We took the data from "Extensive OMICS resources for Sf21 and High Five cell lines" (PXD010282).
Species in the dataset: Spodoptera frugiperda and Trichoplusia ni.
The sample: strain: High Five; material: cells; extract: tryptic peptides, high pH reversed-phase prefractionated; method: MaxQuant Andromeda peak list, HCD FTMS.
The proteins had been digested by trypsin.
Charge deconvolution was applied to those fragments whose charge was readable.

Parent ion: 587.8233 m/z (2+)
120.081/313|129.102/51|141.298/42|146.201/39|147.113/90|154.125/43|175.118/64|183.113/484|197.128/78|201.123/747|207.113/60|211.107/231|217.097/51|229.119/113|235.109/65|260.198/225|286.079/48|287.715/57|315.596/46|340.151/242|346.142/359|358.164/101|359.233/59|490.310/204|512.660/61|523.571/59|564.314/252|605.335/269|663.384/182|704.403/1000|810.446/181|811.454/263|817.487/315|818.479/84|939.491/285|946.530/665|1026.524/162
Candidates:
#1 EVEIVDMVLK, probability 0.99
PTMs: none
Chemical formula: C52H91N11O17S
Calculated mass: 1173.6315 Da
Error: +0.5 ppm
Backbone bonds with an ion: 7 of 9
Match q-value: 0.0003
Order not shown by the fragments: E1-V2, M7-V8
Peak labels:
129.102	y1-H2O
147.113	y1
201.123	a2
211.107	b2-H2O
229.119	b2
260.198	y2
340.151	b3-H2O
346.142	int(VDM)
358.164	b3
490.310	y4
605.335	y5
704.403	y6
817.487	y7
946.530	y8